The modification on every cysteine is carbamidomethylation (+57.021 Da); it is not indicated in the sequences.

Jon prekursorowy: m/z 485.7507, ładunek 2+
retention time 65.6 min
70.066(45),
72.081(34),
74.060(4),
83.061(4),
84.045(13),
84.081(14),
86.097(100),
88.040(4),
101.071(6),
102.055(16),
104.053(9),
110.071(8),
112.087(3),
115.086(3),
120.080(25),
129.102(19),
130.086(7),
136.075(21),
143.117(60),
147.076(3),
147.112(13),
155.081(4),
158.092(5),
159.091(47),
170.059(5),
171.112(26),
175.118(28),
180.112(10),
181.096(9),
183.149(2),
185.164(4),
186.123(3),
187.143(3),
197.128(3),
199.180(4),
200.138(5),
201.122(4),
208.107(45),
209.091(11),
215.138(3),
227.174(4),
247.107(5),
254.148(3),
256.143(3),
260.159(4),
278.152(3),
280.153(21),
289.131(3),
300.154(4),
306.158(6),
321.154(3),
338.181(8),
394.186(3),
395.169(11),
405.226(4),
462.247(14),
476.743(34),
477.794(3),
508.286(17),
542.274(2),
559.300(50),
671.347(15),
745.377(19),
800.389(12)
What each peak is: 175.118: y1 +R; 306.158: y2 +M; 405.226: y3 +V; 462.247: y4 +G; 559.300: y5 +P; 280.153: y5^2+; 745.377: y6 +W; 158.092: y1-17; 289.131: y2-17; 542.274: y5-17; 208.107: b2-18; 209.091: b2-17; 394.186: b3-18; 395.169: b3-17; 101.071: a1; 476.743: precursor-18^2+; 155.081: int(PG); 254.148: int(PGV); 70.066: imm(P); 72.081: imm(V); 84.045: imm(Q-17); 104.053: imm(M); 112.087: imm(R-17); 159.091: imm(W)
Top candidate: QPWPGVMR - 0.99
Formula: C44H67N13O10S | Theoretical neutral mass: 969.4855 Da | Precursor error: +1.4 ppm | Intensity explained: 47% | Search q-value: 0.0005 | Precursor neutral mass: 969.487 Da | Order taken from the database: Q1-P2

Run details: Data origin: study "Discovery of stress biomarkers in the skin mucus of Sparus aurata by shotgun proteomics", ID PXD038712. Species: Sparus aurata. The sample: material: skin mucus; treatment: hypoxia. The enzyme used for digestion was trypsin. The instrument was Q Exactive.